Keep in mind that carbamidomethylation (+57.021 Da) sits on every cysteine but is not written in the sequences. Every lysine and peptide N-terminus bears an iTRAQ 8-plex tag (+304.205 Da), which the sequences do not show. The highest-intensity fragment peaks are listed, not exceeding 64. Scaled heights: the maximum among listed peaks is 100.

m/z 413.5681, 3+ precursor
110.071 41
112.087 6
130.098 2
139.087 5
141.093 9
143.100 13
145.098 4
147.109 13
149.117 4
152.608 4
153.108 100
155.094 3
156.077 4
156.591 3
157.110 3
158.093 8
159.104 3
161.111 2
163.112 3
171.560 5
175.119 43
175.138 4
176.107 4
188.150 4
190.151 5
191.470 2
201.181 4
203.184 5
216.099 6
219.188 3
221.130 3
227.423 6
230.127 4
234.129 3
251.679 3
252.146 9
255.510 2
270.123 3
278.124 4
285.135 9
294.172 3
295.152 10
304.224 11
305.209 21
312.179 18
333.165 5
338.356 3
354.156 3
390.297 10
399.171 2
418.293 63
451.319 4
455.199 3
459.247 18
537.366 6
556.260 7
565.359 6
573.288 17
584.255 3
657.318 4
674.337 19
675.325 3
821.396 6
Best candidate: IFTNFHR, 0.50; LFTNFHR, 0.50
The sequence fits with Ile and with Leu.
Observed mass: 1237.682 Da
Fragment ions for the first candidate:
mz,ion
175.119,y1
312.179,y2
156.591,y2(2+)
459.247,y3
230.127,y3(2+)
573.288,y4
674.337,y5
821.396,y6
418.293,b1
565.359,b2
157.110,y1-H2O
158.093,y1-NH3
295.152,y2-NH3
556.260,y4-NH3
657.318,y5-NH3
390.297,a1
537.366,a2
216.099,TN internal
285.135,FH internal
110.071,imm H
112.087,imm R-NH3

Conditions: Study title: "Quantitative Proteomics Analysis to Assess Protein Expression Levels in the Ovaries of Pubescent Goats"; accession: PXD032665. In terms of species, the sample is from Capra hircus. The sample: strain: Anhui white goat; material: ovary; itraq mix: prepubertal and pubertal ovaries. The proteins were cleaved with trypsin. These spectra were measured on Q Exactive HF.